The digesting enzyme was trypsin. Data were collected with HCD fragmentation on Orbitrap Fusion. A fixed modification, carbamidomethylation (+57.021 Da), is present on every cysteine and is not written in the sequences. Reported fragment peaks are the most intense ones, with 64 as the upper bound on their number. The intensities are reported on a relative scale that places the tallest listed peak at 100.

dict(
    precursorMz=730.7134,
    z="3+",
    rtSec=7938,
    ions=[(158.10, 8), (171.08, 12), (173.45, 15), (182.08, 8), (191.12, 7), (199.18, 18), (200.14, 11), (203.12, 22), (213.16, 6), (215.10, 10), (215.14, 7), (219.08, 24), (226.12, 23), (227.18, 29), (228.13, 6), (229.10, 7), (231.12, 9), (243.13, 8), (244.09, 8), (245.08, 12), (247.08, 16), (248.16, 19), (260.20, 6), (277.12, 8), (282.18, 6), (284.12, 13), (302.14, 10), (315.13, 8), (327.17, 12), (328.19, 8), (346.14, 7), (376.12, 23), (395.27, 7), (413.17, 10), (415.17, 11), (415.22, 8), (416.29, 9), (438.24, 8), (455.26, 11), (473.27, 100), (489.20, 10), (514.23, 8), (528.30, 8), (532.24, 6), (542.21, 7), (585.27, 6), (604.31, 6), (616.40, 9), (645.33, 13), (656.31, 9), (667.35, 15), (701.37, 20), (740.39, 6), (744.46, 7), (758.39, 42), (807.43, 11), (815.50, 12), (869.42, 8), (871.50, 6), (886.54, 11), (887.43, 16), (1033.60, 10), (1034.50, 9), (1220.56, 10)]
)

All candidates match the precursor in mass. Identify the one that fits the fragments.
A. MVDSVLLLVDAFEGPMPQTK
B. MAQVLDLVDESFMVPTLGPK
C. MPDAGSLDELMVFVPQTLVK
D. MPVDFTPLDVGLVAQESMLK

A. Compare the matched b and y ions: 13 for A, 0 for B, 2 for C and 2 for D.

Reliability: 0.99
Annotation: 199.18 = internal LL-CO | 203.12 = a2 | 213.16 = internal VL | 215.10 = internal VD | 226.12 = internal PQ | 227.18 = internal LL | 228.13 = y4-H2O++ | 229.10 = internal PM | 231.12 = b2 | 248.16 = y2 | 277.12 = internal FE | 284.12 = internal EGP | 302.14 = internal VDS | 327.17 = internal PQT | 328.19 = internal LVD | 346.14 = b3 | 415.17 = b4-H2O | 415.22 = internal DSVL | 455.26 = y4-H2O | 473.27 = y4 | 514.23 = b5-H2O | 532.24 = b5 | 604.31 = y5 | 645.33 = b6 | 701.37 = y6 | 758.39 = y7 | 869.42 = y8-H2O | 871.50 = b8 | 887.43 = y8 | 1034.50 = y9 | 1220.56 = y11
Probable co-eluting peptide: DMELIELNEAFAAQSLGVIK (3+, m/z 731.05): 247.08 = b2 | 260.20 = y2 | 376.12 = b3 | 416.29 = y4 | 489.20 = b4 | 616.40 = y6 | 744.46 = y7 | 815.50 = y8 | 886.54 = y9 | 1033.60 = y10